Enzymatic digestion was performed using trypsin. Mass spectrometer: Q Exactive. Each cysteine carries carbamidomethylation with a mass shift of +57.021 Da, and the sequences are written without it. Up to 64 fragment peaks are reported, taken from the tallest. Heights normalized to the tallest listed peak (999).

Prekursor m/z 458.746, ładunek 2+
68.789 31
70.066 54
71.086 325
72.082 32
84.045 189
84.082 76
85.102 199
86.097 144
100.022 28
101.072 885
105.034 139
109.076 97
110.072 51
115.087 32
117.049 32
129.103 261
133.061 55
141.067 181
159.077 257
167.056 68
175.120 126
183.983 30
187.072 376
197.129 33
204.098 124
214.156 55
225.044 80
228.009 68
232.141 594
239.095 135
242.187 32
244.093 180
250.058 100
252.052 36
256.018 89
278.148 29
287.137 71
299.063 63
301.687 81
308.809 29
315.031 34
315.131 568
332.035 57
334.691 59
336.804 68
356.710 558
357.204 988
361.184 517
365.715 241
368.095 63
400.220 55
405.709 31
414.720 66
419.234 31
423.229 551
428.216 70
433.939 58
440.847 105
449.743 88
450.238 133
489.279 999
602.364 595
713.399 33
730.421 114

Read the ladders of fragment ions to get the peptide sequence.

Precursor m/z 458.746, charge 2+, neutral mass 915.477 Da.

From the C-terminus, the y series, with water plus one proton (19.018) as its origin:
y1 175.120: +156.102 = R
y2 232.141: +57.021 = G
y3 361.184: +129.043 = E
y4 489.279: +128.095 = K
y5 602.364: +113.085 = L/I
y6 730.421: +128.057 = Q
How far from the last y ion to MH+? 186.06 = tentatively W, or A + D, or E + G, order unknown

The b series is read from the N-terminus and starts from a proton (1.007):
b? 187.072: +186.065 = tentatively W, or A + D, or E + G, order unknown
b? 315.131: +128.059 = Q
b? 428.216: +113.085 = L/I

So far the sequence reads <gap 186.065>QLKEGR, with masses in place of the unread parts. I and L are not distinguished.

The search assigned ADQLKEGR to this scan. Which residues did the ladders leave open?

- AD: calculated 186.064, observed 186.065
Peptide mass: 915.477 Da (calculated).

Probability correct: 99%
Identified fragments:
imm(E-H2O) 84.045
imm(K-NH3) 84.082
imm(L/I) 86.097
imm(Q) 101.072
a_2 159.077
y_1 175.120
b_2 187.072
y_2 232.141
LK internal 242.187
DQ internal 244.093
a_3 287.137
y_5^2+ 301.687
b_3 315.131
y_6-H2O^2+ 356.710
y_6-NH3^2+ 357.204
y_3 361.184
y_6^2+ 365.715
a_4 400.220
y_7-NH3^2+ 414.720
y_7^2+ 423.229
b_4 428.216
parent-H2O^2+ 449.743
parent-NH3^2+ 450.238
y_4 489.279
y_5 602.364
y_6-NH3 713.399
y_6 730.421